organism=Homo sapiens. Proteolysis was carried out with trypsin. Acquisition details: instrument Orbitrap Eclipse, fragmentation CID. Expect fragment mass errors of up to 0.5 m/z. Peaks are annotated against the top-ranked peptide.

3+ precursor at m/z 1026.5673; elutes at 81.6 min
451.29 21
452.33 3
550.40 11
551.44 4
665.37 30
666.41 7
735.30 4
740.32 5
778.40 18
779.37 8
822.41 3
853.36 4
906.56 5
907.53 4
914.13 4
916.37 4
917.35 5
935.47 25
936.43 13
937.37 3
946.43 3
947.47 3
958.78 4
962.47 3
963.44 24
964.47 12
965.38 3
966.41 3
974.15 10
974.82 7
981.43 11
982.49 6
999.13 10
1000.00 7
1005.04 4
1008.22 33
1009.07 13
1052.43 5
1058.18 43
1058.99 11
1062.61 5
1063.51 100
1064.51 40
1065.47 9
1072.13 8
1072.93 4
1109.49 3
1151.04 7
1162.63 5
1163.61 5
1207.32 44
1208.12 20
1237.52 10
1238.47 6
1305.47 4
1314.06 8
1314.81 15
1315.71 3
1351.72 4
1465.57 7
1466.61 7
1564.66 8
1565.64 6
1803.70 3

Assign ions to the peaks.
451.29,y1
550.40,y2
665.37,y3
778.40,y4
906.56,y5
963.44,y6
1162.63,y8
1008.22,y16++
1072.13,y17++
735.30,b4
822.41,b5
935.47,b6
1063.51,b7
1058.18,b17++
1207.32,b20++
1314.06,b22++
946.43,y6-NH3
999.13,y16-H2O++
452.33,y1 isotope
551.44,y2 isotope
666.41,y3 isotope
779.37,y4 isotope
936.43,b6 isotope
964.47,y6 isotope
1064.51,b7 isotope

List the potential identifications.
1. [TMTpro]-TTDLSIQPPSTDLELQAGQLDVK[TMTpro]: 0.99